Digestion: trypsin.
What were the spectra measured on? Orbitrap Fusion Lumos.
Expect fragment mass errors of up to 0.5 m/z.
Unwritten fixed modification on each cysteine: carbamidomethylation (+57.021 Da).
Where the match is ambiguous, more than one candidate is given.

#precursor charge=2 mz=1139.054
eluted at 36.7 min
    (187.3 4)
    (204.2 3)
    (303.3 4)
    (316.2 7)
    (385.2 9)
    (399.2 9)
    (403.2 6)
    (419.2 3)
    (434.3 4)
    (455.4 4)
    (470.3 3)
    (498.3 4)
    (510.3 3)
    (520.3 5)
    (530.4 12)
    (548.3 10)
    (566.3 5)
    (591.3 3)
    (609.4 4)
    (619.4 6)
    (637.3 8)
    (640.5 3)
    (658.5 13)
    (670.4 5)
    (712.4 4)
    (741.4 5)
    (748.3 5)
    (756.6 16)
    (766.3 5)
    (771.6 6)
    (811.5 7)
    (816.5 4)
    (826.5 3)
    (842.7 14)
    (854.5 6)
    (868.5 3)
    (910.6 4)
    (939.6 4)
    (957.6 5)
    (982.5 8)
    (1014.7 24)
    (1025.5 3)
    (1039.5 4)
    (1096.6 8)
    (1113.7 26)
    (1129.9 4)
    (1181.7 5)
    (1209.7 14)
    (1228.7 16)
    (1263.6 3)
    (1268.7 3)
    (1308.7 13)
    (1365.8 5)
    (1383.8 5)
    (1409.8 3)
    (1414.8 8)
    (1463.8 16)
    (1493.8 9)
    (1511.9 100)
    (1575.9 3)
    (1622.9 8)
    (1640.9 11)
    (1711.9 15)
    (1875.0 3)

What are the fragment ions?
y2	204.2
y3	303.3
y6	530.4
y7	658.5
y8	771.6
y9	842.7
y10	957.6
y11	1014.7
y12	1113.7
y13	1228.7
y14	1414.8
y15	1511.9
y15^2	756.6
y16	1640.9
y17	1711.9
y18	1875.0
b3	316.2
b4	403.2
b5	566.3
b6	637.3
b7	766.3
b11	1263.6
y4-NH3	399.2
y5-H2O	455.4
y7-H2O	640.5
y10-H2O	939.6
y12-NH3	1096.6
y15-H2O	1493.8
y16-H2O	1622.9
b4-H2O	385.2
b5-H2O	548.3
b6-H2O	619.4
b7-H2O	748.3
a6	609.4

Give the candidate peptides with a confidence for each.
DAESYAEPWDVGDALKGGIVGK (0.99)

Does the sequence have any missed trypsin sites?
1 missed: after K16.